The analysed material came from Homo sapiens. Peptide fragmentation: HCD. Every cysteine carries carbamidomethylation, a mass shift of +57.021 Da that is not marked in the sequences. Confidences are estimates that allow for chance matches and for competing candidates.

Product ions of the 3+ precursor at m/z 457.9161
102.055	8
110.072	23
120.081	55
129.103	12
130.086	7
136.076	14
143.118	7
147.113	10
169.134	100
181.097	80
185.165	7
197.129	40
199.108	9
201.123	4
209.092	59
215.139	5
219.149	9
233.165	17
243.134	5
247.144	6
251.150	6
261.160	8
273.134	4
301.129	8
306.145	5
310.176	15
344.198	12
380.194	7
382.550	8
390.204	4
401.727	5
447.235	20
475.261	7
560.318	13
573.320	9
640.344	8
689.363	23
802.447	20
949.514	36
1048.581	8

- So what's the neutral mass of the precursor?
  With 1.00728 as the proton mass, (m/z − 1.00728) × 3 = 1370.726 Da.

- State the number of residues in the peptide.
  11 residues long.

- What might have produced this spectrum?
  1) EPPVFLEIHYK [0.99]

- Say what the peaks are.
  PV-CO internal at 169.134, b2-H2O at 209.092, immonium F at 120.081, PV internal at 197.129, y7 at 949.514, immonium H at 110.072, y5 at 689.363, y6 at 802.447, y3 at 447.235, FL-CO internal at 233.165, y2 at 310.176, immonium Y at 136.076, y4 at 560.318, PVF internal at 344.198, y1-H2O at 129.103, y1 at 147.113, VF-CO internal at 219.149, a2 at 199.108, y9++ at 573.320, a1 at 102.055, y8 at 1048.581, y9+++ at 382.550, HY internal at 301.129, FL internal at 261.160, EIH internal at 380.194, y7++ at 475.261, y1-NH3 at 130.086, VF internal at 247.144, IH internal at 251.150, y6++ at 401.727, LE-CO internal at 215.139, b3-H2O at 306.145, LE internal at 243.134, HY-CO internal at 273.134, FLE internal at 390.204